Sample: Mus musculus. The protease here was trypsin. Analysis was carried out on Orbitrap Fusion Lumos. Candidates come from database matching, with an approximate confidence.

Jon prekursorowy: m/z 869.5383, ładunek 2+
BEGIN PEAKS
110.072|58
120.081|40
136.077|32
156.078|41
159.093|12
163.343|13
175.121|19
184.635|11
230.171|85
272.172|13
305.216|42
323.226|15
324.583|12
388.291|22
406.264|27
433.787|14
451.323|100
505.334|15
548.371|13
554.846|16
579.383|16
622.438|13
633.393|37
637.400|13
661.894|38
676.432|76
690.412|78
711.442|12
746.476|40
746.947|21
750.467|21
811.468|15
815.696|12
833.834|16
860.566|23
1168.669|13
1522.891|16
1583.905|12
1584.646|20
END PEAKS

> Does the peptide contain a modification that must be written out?
Yes, namely a TMTpro tag on the N-terminus and a TMTpro tag on K10.

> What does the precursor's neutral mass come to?
1737.062 Da, calculated as (m/z − 1.00728) × 2.

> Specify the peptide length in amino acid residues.
Its length is 10 residues.

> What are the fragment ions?
| m/z | ion |
|---|---|
| 451.323 | y1 |
| 750.467 | y4 |
| 406.264 | b1 |
| 505.334 | b2 |
| 633.393 | b3 |
| 746.476 | b4 |
| 305.216 | intact tag |

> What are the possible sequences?
- (+304.21)-TVQLIEEGIK(+304.21) (secure)

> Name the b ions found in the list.
b1, b2, b3 and b4.

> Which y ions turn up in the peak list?
y1 and y4.